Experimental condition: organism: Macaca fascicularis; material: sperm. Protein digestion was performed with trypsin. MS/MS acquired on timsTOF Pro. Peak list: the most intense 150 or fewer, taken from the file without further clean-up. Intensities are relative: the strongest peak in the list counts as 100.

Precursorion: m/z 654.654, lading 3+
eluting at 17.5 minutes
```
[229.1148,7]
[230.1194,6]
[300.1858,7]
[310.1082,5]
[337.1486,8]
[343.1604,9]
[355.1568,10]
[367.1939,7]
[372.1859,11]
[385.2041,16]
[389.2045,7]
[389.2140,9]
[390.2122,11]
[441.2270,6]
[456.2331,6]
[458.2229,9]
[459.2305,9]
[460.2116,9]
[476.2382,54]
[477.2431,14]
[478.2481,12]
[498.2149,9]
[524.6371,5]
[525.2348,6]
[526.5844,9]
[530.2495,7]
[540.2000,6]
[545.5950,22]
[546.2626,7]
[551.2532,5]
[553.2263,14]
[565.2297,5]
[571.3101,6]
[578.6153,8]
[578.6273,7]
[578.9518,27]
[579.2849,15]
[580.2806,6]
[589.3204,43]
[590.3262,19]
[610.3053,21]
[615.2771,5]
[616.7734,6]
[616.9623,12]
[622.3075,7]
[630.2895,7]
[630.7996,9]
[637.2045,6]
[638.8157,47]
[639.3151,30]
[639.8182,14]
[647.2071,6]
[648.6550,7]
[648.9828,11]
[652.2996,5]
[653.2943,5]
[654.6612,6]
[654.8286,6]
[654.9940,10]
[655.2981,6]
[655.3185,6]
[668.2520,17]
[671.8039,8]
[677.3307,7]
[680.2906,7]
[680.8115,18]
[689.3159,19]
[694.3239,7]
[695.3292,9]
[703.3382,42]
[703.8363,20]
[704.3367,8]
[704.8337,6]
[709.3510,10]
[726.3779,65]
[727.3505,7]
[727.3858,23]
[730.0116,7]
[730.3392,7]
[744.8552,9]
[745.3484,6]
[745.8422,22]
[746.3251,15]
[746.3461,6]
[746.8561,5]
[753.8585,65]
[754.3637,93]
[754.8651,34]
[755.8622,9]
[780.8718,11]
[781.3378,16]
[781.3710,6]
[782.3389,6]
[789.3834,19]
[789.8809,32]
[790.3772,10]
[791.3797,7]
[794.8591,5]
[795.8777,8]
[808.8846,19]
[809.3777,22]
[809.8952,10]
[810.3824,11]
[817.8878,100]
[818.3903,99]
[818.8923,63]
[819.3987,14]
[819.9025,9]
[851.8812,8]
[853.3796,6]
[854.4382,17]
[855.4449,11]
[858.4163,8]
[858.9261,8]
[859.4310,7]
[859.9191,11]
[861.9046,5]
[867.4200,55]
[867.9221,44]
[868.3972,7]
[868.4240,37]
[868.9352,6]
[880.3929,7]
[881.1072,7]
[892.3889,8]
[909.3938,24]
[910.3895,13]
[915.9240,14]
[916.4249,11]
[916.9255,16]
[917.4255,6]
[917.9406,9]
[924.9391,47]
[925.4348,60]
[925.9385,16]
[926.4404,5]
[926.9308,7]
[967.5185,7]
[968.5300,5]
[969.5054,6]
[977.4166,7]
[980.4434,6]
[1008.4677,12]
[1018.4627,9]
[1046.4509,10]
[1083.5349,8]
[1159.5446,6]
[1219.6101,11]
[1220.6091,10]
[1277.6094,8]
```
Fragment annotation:
m/z 229.1148: b2
m/z 300.1858: a3
m/z 310.1082: internal GHD
m/z 367.1939: b4-H2O
m/z 372.1859: y3-NH3
m/z 385.2041: b4
m/z 389.2140: y3
m/z 456.2331: b5
m/z 458.2229: y4-H2O
m/z 476.2382: y4
m/z 477.2431: y4 M+1
m/z 498.2149: b10^2
m/z 545.5950: y15^3
m/z 571.3101: y5-H2O
m/z 578.6153: y16^3
m/z 589.3204: y5
m/z 590.3262: y5 M+1
m/z 610.3053: y10^2
m/z 616.9623: y17^3
m/z 638.8157: y11^2
m/z 639.3151: y11^2 M+1
m/z 639.8182: y11^2 M+2
m/z 648.6550: p-H2O^3
m/z 648.9828: p-NH3^3
m/z 694.3239: y12-H2O^2
m/z 703.3382: y12^2
m/z 703.8363: y12^2 M+1
m/z 704.3367: y12^2 M+2
m/z 704.8337: y12^2 M+3
m/z 709.3510: y6-NH3
m/z 726.3779: y6
m/z 727.3858: y6 M+1
m/z 744.8552: y13-H2O^2
m/z 753.8585: y13^2
m/z 754.3637: y13^2 M+1
m/z 754.8651: y13^2 M+2
m/z 780.8718: y14-NH3^2
m/z 781.3710: y14-NH3^2 M+1
m/z 789.3834: y14^2
m/z 789.8809: y14^2 M+1
m/z 790.3772: y14^2 M+2
m/z 808.8846: y15-H2O^2
m/z 809.3777: y15-NH3^2
m/z 817.8878: y15^2
m/z 818.3903: y15^2 M+1
m/z 818.8923: y15^2 M+2
m/z 819.3987: y15^2 M+3
m/z 854.4382: y7
m/z 855.4449: y7 M+1
m/z 858.4163: y16-H2O^2
m/z 867.4200: y16^2
m/z 867.9221: y16^2 M+1
m/z 868.4240: y16^2 M+2
m/z 880.3929: b9
m/z 915.9240: y17-H2O^2
m/z 916.4249: y17-H2O^2 M+1
m/z 916.9255: y17-H2O^2 M+2
m/z 917.4255: y17-H2O^2 M+3
m/z 924.9391: y17^2
m/z 925.4348: y17^2 M+1
m/z 925.9385: y17^2 M+2
m/z 926.4404: y17^2 M+3
m/z 967.5185: y8
m/z 968.5300: y8 M+1
m/z 977.4166: b10-H2O
m/z 1219.6101: y10
m/z 1220.6091: y10 M+1
What it could be:
1) LDVGATEGHDLQHISNQK, probability 99%
Modifications: none
Molecular formula: C82H132N26O30
Neutral mass: 1960.940 Da
Stretches of unproven order: N16-K18